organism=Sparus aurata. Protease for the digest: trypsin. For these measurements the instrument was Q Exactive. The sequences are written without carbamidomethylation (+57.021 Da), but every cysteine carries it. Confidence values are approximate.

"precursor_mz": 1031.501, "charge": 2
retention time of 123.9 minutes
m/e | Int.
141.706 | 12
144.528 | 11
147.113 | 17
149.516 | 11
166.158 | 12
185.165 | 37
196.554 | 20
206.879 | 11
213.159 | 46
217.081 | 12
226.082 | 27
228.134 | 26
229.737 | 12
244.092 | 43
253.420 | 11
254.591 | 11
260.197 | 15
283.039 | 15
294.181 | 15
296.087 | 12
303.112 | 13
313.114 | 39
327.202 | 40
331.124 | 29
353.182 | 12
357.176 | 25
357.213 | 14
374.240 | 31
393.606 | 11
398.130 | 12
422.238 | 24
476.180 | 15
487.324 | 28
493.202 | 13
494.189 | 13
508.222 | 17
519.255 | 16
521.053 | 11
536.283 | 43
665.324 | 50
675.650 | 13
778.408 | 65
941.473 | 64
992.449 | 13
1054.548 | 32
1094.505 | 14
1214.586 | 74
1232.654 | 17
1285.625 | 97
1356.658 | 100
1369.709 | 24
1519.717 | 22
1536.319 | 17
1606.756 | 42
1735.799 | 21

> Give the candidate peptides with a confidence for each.
1. VLNESYAACLYLENQFK | 99%

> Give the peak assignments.
1356.658,y11
1285.625,y10
1214.586,y9
778.408,y6
941.473,y7
665.324,y5
213.159,b2
536.283,y4
244.092,int. NE
1606.756,y13
327.202,b3
313.114,int. NES-H2O
185.165,a2
1054.548,y8
331.124,int. NES
226.082,int. NE-H2O
228.134,int. LN
357.176,int. LNE
422.238,y3
1519.717,y12
1735.799,y14
508.222,int. ACLY
147.113,y1
519.255,y4-NH3
294.181,y2
303.112,int. AAC
494.189,int. NESY
217.081,int. ES

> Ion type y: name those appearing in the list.
y1, y2, y3, y4, y5, y6, y7, y8, y9, y10, y11, y12, y13 and y14.

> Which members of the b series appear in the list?
b2 and b3.